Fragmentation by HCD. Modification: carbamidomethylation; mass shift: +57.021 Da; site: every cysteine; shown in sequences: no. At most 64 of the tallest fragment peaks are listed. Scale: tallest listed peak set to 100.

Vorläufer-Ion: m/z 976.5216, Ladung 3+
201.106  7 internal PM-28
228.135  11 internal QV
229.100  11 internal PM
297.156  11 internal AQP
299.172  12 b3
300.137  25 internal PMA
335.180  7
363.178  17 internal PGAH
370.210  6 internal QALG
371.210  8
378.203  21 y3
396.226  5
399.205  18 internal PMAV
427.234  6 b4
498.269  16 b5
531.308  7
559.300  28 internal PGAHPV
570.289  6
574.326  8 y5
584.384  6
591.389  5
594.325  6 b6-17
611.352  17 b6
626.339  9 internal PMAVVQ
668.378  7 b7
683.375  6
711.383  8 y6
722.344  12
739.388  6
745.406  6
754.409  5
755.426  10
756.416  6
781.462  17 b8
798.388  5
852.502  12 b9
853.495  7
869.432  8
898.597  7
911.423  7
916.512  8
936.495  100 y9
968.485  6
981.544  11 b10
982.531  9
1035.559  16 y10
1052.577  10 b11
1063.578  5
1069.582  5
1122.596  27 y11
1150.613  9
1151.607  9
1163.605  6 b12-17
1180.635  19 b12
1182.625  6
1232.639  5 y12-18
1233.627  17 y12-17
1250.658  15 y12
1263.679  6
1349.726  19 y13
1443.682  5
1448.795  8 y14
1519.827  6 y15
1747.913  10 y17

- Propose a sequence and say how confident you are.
  - AQVQALGLAEAQPMAVVQSVPGAHPVPVY (near certain)